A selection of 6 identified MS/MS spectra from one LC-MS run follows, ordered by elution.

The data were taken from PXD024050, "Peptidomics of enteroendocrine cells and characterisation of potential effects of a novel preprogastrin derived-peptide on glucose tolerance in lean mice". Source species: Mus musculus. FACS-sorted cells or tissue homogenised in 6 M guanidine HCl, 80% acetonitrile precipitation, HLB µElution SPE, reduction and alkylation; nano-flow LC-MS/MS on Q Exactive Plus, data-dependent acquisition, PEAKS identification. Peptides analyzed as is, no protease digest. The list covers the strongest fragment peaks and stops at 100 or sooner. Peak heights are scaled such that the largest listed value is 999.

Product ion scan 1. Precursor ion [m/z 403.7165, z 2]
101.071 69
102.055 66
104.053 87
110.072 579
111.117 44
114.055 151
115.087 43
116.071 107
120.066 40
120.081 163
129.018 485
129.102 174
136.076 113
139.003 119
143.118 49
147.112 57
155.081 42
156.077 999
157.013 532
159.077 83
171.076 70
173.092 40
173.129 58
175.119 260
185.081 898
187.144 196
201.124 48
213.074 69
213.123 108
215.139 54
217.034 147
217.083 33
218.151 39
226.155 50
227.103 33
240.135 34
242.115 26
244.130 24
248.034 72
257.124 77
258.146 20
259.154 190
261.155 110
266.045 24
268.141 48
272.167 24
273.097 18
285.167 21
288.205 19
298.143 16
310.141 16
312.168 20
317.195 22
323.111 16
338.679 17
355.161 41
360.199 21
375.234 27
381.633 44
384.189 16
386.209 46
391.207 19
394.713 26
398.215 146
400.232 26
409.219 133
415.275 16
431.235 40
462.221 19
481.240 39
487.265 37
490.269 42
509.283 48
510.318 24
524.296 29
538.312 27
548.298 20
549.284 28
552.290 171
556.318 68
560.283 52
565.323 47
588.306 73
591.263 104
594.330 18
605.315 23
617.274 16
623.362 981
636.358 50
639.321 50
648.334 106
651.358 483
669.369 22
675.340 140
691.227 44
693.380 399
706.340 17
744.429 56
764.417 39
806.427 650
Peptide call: [Acetyl]-AGARPGVH (prob. 0.99)
Modifications: acetylation on the N-terminus
Mass error: -1.3 ppm
Annotated peaks: 156.077 is y1; 623.362 is a7; 806.427 is precursor; 110.072 is H immonium; 651.358 is b7; 693.380 is y7; 552.290 is b6; 114.055 is b1; 398.215 is b4; 409.219 is y4; 171.076 is b2; 636.358 is y6; 565.323 is y5; 524.296 is a6; 242.115 is b3; 394.713 is precursor-18^2+; 285.167 is int GAR; 312.168 is y3; 548.298 is y5-17; 391.207 is y4-18; 338.679 is y7-17^2+

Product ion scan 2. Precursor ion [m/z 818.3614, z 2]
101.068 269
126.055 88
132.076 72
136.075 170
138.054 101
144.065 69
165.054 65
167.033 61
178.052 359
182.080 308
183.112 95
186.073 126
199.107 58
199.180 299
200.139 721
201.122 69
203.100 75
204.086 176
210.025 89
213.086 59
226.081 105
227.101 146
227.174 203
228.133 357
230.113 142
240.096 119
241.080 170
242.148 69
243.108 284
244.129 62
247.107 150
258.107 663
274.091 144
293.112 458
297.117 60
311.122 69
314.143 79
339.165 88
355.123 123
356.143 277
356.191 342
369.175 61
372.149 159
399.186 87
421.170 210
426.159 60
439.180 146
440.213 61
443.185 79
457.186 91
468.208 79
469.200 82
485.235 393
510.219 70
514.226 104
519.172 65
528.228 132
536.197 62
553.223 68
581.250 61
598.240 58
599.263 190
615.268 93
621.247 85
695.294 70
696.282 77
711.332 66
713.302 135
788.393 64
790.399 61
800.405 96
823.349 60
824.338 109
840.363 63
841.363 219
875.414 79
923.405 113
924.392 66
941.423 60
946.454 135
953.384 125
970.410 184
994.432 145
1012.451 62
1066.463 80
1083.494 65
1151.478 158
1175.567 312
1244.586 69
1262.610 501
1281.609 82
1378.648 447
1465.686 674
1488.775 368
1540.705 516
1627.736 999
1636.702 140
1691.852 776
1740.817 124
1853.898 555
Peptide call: NIQEPEETAANQEY (prob. 0.99)
Modifications: none
Mass error: +1.4 ppm
Annotated peaks: 200.139 is a2; 293.112 is y2-18; 485.235 is b4; 228.133 is b2; 356.191 is b3; 182.080 is y1; 356.143 is int EPE; 421.170 is y3-18; 599.263 is int PEETAA; 136.075 is Y immonium; 372.149 is int NQE; 1151.478 is y10; 439.180 is y3; 994.432 is b9-18; 528.228 is int PEETA; 923.405 is b8-18; 339.165 is b3-17; 1066.463 is b10-17; 443.185 is int ANQE; 314.143 is int ANQ; 468.208 is b4-17; 695.294 is y6; 311.122 is y2; 553.223 is y4; 924.392 is b8-17; 711.332 is b6; 1083.494 is b10; 840.363 is b7; 536.197 is y4-17; 1012.451 is b9; 244.129 is int TAA; 941.423 is b8; 823.349 is b7-17

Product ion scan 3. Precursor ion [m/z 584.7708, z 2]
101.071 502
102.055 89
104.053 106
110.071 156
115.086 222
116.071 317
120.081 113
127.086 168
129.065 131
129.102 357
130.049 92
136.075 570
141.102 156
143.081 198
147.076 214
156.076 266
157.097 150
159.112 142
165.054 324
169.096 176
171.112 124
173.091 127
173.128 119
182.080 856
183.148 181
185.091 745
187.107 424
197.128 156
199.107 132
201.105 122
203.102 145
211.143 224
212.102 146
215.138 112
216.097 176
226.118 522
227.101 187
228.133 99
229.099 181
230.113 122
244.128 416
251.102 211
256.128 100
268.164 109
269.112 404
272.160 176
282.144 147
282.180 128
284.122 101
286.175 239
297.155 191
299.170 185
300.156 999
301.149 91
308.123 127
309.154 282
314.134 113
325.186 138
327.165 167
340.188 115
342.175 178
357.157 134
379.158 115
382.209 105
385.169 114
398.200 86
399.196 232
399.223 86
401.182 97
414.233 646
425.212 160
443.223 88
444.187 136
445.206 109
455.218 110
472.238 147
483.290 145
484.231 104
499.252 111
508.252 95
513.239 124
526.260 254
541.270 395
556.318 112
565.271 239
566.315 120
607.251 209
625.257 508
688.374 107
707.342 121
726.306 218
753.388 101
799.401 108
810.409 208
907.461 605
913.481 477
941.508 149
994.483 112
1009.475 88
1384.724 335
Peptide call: AAQATTPMAGSY (prob. 0.99)
Modifications: none
Mass error: +3.4 ppm
Annotated peaks: 300.156 is int TTP; 182.080 is y1; 136.075 is Y immonium; 625.257 is y6; 101.071 is Q immonium; 269.112 is y2; 526.260 is b6-18; 115.086 is a2; 726.306 is y7; 251.102 is y2-18; 607.251 is y6-18; 143.081 is b2; 342.175 is b4; 216.097 is int AGS; 425.212 is b5-18; 282.144 is int TTP-18; 444.187 is int PMAGS; 357.157 is int PMAG; 308.123 is y3-18; 379.158 is y4-18; 104.053 is M immonium; 401.182 is int TPMA; 301.149 is int QAT; 443.223 is b5

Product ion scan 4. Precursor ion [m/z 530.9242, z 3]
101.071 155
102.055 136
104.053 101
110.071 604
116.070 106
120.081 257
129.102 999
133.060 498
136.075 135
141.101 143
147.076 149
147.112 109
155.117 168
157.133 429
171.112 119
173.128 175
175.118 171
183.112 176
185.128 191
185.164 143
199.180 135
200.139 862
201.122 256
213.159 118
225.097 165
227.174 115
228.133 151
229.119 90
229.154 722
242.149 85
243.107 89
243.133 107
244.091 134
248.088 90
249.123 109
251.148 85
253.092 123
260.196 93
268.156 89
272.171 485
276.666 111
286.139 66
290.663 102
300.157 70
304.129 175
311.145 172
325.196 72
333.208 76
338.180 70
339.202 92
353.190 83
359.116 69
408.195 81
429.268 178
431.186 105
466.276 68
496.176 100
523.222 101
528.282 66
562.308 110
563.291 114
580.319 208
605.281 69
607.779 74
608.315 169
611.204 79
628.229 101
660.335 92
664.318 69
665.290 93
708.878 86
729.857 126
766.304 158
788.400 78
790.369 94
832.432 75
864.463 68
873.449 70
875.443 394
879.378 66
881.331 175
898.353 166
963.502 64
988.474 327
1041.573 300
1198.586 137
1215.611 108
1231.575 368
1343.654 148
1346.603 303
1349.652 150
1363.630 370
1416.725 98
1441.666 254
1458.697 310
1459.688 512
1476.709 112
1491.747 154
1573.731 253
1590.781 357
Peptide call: NIKSHLGNVHDQDN (prob. 0.99)
Modifications: none
Mass error: -2.4 ppm
Annotated peaks: 200.139 is a2; 110.071 is H immonium; 1459.688 is y13-17; 133.060 is y1; 1363.630 is y12; 1458.697 is b13; 1346.603 is y12-17; 1441.666 is b13-17; 580.319 is b5; 881.331 is y8-17; 608.315 is b11^2+; 898.353 is y8; 101.071 is Q immonium; 228.133 is b2; 1198.586 is b11-17; 729.857 is b13^2+; 563.291 is b5-17; 1476.709 is y13; 562.308 is b5-18; 1215.611 is b11; 290.663 is b5^2+; 628.229 is y5; 496.176 is int HDQD; 339.202 is b3-17; 248.088 is y2; 353.190 is int KSH; 408.195 is int GNVH; 611.204 is y5-17; 338.180 is int SHL; 359.116 is y3-17; 864.463 is b8; 466.276 is int IKSH

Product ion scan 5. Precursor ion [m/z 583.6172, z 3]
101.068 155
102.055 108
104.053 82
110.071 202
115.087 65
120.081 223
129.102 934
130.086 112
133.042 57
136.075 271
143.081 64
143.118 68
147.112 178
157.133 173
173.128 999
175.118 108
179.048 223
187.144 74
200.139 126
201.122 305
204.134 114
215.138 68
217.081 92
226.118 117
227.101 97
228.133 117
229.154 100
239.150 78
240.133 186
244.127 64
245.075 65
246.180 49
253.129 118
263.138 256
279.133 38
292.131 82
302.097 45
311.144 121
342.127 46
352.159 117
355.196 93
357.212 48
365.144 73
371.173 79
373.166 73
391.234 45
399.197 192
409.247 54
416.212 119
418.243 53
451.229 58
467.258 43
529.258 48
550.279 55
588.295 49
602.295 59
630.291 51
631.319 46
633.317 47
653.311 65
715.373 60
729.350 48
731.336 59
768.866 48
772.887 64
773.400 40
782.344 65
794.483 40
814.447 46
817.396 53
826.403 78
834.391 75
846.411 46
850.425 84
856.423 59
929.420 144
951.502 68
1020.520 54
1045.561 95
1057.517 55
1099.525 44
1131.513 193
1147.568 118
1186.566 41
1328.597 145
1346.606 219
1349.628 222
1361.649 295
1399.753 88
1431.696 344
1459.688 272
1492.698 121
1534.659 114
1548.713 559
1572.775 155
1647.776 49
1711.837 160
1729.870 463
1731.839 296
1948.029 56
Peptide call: TVAQYEKFEEDYVK (prob. 0.99)
Modifications: none
Mass error: -0.4 ppm
Annotated peaks: 173.128 is a2; 129.102 is y1-18; 1548.713 is y12; 201.122 is b2; 1459.688 is y11-18; 136.075 is Y immonium; 120.081 is F immonium; 1349.628 is y10; 147.112 is y1; 929.420 is y7; 130.086 is y1-17; 102.055 is E immonium; 229.154 is y2-17; 782.344 is y6; 653.311 is y5; 1057.517 is y8; 409.247 is y3; 1647.776 is y13; 246.180 is y2; 529.258 is y8^2+; 391.234 is y3-18; 1186.566 is y9

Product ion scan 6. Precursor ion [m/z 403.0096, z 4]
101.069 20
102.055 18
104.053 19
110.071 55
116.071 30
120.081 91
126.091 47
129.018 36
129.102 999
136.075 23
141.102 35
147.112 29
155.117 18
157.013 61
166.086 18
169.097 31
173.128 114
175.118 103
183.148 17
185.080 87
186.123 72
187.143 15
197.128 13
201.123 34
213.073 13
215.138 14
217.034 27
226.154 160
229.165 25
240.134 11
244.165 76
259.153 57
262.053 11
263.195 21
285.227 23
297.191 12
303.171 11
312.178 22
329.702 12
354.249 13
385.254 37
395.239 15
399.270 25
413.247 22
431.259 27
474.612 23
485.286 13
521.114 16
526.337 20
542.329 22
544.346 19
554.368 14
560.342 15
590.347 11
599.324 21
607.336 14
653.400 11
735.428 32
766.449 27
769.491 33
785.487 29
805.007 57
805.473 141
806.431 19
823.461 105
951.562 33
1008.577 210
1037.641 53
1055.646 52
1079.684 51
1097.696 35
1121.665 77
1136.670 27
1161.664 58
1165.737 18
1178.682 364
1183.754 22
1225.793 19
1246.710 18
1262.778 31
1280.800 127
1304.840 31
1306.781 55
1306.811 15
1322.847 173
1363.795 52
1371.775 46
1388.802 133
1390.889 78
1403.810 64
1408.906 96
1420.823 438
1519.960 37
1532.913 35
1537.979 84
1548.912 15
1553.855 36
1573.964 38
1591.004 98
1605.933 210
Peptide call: TVKPKAAKPKTSKPK (prob. 0.90)
Modifications: none
Mass error: +0.4 ppm
Annotated peaks: 129.102 is y1-18; 226.154 is y2-18; 1280.800 is y12; 173.128 is a2; 1408.906 is y13; 1390.889 is y13-18; 244.165 is y2; 805.007 is precursor^2+; 1037.641 is y10-18; 1055.646 is y10; 201.123 is b2; 1262.778 is y12-18; 785.487 is y7; 147.112 is y1; 542.329 is y5-18; 1183.754 is y11; 1165.737 is y11-18; 560.342 is y5; 554.368 is b5; 354.249 is y3-18